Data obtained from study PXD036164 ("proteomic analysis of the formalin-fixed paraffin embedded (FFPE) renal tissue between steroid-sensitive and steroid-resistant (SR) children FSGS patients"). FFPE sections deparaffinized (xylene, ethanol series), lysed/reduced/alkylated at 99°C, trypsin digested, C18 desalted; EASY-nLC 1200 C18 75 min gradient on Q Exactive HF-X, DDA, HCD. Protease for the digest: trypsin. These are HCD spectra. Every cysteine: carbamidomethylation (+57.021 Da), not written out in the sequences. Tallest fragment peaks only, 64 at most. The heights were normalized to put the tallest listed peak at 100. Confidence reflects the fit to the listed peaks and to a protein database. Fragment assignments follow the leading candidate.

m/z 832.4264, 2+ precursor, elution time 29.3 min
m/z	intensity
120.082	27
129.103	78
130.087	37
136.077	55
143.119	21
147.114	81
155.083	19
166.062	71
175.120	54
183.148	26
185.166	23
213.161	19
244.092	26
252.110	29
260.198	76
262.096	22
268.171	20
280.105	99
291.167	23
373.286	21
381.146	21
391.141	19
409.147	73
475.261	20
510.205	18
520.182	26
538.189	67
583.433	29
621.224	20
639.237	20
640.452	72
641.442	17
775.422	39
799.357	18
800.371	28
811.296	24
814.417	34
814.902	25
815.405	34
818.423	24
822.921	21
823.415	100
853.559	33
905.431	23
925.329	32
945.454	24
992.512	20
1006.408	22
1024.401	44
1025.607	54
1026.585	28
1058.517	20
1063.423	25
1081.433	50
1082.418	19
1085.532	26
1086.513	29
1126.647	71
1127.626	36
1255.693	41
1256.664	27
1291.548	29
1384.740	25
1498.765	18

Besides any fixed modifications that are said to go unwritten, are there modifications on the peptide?
Yes, it bears formylation on the N-terminus.

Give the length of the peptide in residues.
Residue count: 15.

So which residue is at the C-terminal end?
Lysine (K).

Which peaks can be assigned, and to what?
147.114 → y1 +K
260.198 → y2 +I
373.286 → y3 +I
640.452 → y6 +GPL
853.559 → y8 +NV
1025.607 → y10 +GD
1126.647 → y11 +T
1255.693 → y12 +E
1384.740 → y13 +E
1498.765 → y14 +N
166.062 → b1 +[Formyl]-H
280.105 → b2 +N
409.147 → b3 +E
538.189 → b4 +E
639.237 → b5 +T
811.296 → b7 +GD
925.329 → b8 +N
1024.401 → b9 +V
1081.433 → b10 +G
1291.548 → b12 +PL
129.103 → y1-H2O
130.087 → y1-NH3
262.096 → b2-H2O
391.141 → b3-H2O
520.182 → b4-H2O
621.224 → b5-H2O
1063.423 → b10-H2O
252.110 → a2
381.146 → a3
823.415 → precursor-H2O²⁺
155.083 → GP internal
244.092 → NE internal

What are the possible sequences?
[Formyl]-HNEETGDNVGPLIIK
Conf.: 0.90

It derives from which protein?
CDGSH iron-sulfur domain-containing protein 1 (CISD1, Q9NZ45), residues 90 to 104.